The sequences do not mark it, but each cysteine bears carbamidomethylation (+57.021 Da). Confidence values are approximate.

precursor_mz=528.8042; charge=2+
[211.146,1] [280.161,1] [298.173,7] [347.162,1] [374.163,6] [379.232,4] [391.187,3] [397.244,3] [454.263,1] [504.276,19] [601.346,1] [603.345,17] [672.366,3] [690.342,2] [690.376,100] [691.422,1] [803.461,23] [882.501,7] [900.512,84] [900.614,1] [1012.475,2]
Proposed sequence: GVPISVITDR [confident]
PTMs: none
Molecular formula: C46H81N13O15
Theoretical neutral mass: 1055.5975 Da
Matched intensity: 91%
Bonds covered: 5 of 9
Protein match: Cysteine--tRNA ligase (cysS, B8GZS3)
Protein positions: 85-94
Observed mass: 1055.594 Da
Residues the ladder does not order: G1-V2, I7-R10
Fragment assignments: {"504.276": "y4", "603.345": "y5", "690.376": "y6", "803.461": "y7", "900.512": "y8", "454.263": "b5", "374.163": "y3-NH3", "672.366": "y6-H2O", "298.173": "int. PIS", "397.244": "int. VPIS"}

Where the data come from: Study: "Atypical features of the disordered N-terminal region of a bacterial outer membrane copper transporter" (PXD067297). This sample is of Caulobacter vibrioides NA1000 origin. Digested with trypsin. The mass spectrometer used for acquisition was timsTOF Pro.